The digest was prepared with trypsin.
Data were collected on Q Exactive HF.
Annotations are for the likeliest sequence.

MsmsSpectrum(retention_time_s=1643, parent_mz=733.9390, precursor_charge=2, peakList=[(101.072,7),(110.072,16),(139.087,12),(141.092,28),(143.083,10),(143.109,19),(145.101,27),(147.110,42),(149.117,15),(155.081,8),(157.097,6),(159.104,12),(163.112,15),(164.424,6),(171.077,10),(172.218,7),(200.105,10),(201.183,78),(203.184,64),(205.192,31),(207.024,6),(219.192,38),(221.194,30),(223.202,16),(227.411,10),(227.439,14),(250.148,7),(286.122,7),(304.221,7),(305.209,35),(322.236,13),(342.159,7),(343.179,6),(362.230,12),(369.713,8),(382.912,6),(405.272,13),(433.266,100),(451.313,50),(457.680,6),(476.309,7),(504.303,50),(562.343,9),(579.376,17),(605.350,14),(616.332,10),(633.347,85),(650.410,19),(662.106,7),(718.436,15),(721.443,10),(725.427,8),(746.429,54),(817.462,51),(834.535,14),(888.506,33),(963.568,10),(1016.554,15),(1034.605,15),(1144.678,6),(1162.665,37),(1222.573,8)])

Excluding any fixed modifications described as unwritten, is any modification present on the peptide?
Yes: an iTRAQ 8-plex tag on the N-terminus and an iTRAQ 8-plex tag on K8.

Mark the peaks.
451.313 [y(1)]; 579.376 [y(2)]; 650.410 [y(3)]; 721.443 [y(4)]; 834.535 [y(5)]; 963.568 [y(6)]; 1034.605 [y(7)]; 433.266 [b(1)]; 504.303 [b(2)]; 633.347 [b(3)]; 746.429 [b(4)]; 817.462 [b(5)]; 888.506 [b(6)]; 1016.554 [b(7)]; 562.343 [y(2)-NH3]; 405.272 [a(1)]; 476.309 [a(2)]; 605.350 [a(3)]; 718.436 [a(4)]; 725.427 [precursor-NH3++]; 305.209 [cleaved tag]

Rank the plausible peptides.
(+304.21)-QAELAAQK(+304.21)
How sure: 99%

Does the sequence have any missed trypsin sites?
No site was missed.

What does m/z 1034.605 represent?
The ion y(7) gives the peak at m/z 1034.605; it corresponds to the last 7 residues (AELAAQK), charge 1+.

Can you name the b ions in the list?
b1, b2, b3, b4, b5, b6 and b7.

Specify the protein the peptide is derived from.
Arginine and glutamate rich 1 (ARGLU1, A0A8C2NZY6), residues 181 to 188.